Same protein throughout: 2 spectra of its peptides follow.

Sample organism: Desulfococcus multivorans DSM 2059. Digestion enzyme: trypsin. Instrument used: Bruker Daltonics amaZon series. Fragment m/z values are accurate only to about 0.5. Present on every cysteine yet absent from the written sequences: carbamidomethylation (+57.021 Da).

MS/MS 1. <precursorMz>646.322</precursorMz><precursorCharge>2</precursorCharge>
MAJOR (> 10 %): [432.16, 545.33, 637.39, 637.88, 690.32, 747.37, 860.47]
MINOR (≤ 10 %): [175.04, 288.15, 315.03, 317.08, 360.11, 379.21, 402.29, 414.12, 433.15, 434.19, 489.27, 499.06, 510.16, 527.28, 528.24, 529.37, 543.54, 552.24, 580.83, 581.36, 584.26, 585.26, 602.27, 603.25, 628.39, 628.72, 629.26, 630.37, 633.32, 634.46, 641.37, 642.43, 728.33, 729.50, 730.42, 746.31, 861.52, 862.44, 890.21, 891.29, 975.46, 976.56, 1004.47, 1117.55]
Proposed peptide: MGQDLGGSGSNLR (very high)
Identified fragments: 175.04 is y1 | 288.15 is y2 | 317.08 is b3 | 402.29 is y3 | 414.12 is b4-H2O | 432.16 is b4 | 433.15 is b4 iso1 | 489.27 is y4 | 527.28 is b5-H2O | 545.33 is b5 | 552.24 is y11(2+) | 580.83 is y12(2+) | 584.26 is b6-H2O | 602.27 is b6 | 633.32 is y6 | 634.46 is y6 iso1 | 637.39 is prec-H2O(2+) | 641.37 is b7-H2O | 690.32 is y7 | 728.33 is b8-H2O | 729.50 is b8-H2O iso1 | 730.42 is y8-NH3 | 746.31 is b8 | 747.37 is y8 | 860.47 is y9 | 861.52 is y9 iso1 | 975.46 is y10 | 1004.47 is b11 | 1117.55 is b12

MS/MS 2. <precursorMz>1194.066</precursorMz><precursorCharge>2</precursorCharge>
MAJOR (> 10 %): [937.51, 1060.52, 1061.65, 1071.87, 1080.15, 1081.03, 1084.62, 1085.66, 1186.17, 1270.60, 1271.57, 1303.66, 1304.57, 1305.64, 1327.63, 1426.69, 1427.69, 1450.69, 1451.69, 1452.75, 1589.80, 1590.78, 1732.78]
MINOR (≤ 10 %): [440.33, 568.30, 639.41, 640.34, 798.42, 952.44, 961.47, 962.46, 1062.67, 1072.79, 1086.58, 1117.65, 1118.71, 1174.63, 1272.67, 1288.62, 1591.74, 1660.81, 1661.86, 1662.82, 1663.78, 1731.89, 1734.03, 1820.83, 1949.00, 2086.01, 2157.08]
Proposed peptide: IDQEAVAAYVGGEFPSNAGAHAGR (very high)
Identified fragments: 440.33 is y4 | 568.30 is y6 | 798.42 is b8 | 937.51 is y10 | 961.47 is b9 | 1060.52 is b10 | 1080.15 is y22(2+) | 1084.62 is y11 | 1085.66 is y11 iso1 | 1117.65 is b11 | 1174.63 is b12 | 1270.60 is y13 | 1271.57 is y13 iso1 | 1303.66 is b13 | 1327.63 is y14 | 1426.69 is y15 | 1427.69 is y15 iso1 | 1450.69 is b14 | 1451.69 is b14 iso1 | 1589.80 is y16 | 1590.78 is y16 iso1 | 1660.81 is y17 | 1661.86 is y17 iso1

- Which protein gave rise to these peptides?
  Sulfite reductase, dissimilatory-type alpha subunit (dsmv_2205, S7TVX7).

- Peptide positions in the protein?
  MGQDLGGSGSNLR (160-172), IDQEAVAAYVGGEFPSNAGAHAGR (246-269).

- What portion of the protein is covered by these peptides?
  8% of the sequence (37 out of 437 residues).